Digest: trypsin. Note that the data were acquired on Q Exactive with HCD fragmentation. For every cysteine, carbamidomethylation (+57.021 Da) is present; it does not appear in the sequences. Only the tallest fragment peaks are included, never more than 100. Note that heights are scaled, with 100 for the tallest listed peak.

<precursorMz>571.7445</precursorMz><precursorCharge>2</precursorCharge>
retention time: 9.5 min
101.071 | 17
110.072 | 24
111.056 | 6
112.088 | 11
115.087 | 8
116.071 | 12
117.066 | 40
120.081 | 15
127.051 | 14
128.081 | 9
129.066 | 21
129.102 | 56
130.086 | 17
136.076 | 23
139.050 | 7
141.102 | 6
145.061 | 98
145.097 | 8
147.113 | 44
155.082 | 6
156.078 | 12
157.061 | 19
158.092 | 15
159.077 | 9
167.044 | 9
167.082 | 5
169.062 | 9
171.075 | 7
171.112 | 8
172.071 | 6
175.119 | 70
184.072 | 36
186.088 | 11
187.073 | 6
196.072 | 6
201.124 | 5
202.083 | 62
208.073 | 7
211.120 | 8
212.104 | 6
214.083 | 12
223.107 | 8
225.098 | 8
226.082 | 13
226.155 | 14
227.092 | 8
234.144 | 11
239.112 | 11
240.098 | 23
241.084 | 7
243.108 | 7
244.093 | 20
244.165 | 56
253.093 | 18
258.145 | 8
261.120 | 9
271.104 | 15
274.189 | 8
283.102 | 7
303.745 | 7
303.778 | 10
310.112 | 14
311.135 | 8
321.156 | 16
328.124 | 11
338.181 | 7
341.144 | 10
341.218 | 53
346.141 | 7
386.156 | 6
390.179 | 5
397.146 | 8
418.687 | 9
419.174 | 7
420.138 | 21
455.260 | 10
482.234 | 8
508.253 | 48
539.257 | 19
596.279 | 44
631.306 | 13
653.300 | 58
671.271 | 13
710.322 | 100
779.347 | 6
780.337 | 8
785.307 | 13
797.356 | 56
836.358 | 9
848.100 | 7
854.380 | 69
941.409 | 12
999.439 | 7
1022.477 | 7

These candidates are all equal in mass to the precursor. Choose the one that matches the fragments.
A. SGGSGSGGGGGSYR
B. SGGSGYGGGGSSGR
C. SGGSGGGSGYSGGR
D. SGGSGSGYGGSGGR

(A)
Matching b and y ions: 12 for A, 7 for B, 9 for C and 9 for D.

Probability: 99%
Fragment assignments: y1 = 175.119, y2 = 338.181, y4 = 482.234, y5 = 539.257, y6 = 596.279, y7 = 653.300, y8 = 710.322, y9 = 797.356, y10 = 854.380, y11 = 941.409, b2 = 145.061, b3 = 202.083, y1-NH3 = 158.092, y2-NH3 = 321.156, y9-H2O = 779.347, y9-H2O^2 = 390.179, y10-H2O = 836.358, y10-H2O^2 = 418.687, y10-NH3^2 = 419.174, b2-H2O = 127.051, b3-H2O = 184.072, b4-H2O = 271.104, b5-H2O = 328.124, a2 = 117.066, int GGG = 172.071, imm(R-NH3) = 112.088, imm(Y) = 136.076